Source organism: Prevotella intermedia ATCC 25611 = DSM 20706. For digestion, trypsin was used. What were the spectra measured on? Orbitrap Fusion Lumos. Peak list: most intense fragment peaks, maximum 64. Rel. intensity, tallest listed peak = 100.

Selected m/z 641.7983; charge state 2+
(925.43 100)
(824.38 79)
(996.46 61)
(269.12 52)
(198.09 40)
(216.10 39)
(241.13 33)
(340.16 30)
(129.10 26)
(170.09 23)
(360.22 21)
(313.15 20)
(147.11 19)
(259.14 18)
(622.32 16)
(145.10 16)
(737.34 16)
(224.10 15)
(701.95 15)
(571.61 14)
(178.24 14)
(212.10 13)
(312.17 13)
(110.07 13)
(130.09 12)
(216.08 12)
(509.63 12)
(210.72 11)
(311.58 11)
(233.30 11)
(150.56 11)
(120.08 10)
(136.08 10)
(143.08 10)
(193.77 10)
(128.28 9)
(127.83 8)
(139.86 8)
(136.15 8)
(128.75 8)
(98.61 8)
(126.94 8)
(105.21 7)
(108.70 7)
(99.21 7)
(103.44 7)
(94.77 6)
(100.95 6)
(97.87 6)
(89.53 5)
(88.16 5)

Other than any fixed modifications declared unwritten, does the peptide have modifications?
None.

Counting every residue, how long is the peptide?
Length: 13 residues.

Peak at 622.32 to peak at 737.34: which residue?
Between the peaks lies a gap of 115.02, matching aspartate (D), for which the residue mass is 115.03.

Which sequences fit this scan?
#1 GGTAATSDFDNVK, very high

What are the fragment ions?
120.08 F immonium, 129.10 y1-H2O, 130.09 y1-NH3, 143.08 int AA, 147.11 y1, 198.09 b3-H2O, 216.10 b3, 269.12 b4-H2O, 340.16 b5-H2O, 360.22 y3, 622.32 y5, 737.34 y6, 824.38 y7, 925.43 y8, 996.46 y9